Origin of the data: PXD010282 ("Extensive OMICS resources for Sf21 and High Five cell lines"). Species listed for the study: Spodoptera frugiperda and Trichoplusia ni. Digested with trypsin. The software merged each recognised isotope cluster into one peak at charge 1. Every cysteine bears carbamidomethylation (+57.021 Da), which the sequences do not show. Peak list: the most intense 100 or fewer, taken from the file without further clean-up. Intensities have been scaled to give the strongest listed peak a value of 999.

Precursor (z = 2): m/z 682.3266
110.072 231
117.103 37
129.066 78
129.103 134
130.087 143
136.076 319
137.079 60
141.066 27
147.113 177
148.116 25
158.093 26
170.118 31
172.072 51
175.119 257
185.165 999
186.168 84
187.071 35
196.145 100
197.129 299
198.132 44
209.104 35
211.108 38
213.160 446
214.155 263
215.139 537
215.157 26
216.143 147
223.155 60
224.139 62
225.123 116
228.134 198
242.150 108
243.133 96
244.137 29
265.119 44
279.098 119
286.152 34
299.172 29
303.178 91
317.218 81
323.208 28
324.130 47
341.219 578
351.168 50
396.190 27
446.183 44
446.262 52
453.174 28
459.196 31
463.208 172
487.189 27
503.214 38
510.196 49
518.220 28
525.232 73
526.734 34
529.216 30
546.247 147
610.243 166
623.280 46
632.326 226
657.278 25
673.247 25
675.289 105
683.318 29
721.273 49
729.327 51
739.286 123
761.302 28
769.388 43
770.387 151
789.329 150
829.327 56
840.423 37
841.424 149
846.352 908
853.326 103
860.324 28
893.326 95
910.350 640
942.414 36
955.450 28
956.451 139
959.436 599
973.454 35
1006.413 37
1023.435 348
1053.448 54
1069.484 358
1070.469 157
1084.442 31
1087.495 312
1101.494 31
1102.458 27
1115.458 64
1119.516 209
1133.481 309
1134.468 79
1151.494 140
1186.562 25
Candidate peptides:
#1 LVQLGNEM[+15.9949]CQR (0.99)
Modified residues: oxidation on M8 | Monoisotopic mass: 1362.6384 Da | Share of listed intensity explained: 53% | Cleavages seen: 9 of 10 | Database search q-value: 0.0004 | Neutral mass: 1362.639 Da
Interpreted peaks:
158.093  y(1)-NH3
175.119  y(1)
185.165  a(2)
186.168  a(2) M+1
213.160  b(2)
286.152  y(2)-NH3
299.172  int(QLG)
303.178  y(2)
323.208  b(3)-H2O
341.219  b(3)
446.183  y(3)-NH3
463.208  y(3)
503.214  y(8)-H2O^2
546.247  y(4)-CH4SO
610.243  y(4)
675.289  y(5)-CH4SO
721.273  y(5)-H2O
739.286  y(5)
789.329  y(6)-CH4SO
846.352  y(7)-CH4SO
853.326  y(6)
893.326  y(7)-NH3
910.350  y(7)
959.436  y(8)-CH4SO
1006.413  y(8)-NH3
1023.435  y(8)
1087.495  y(9)-CH4SO
1133.481  y(9)-H2O
1134.468  y(9)-NH3
1151.494  y(9)
1186.562  y(10)-CH4SO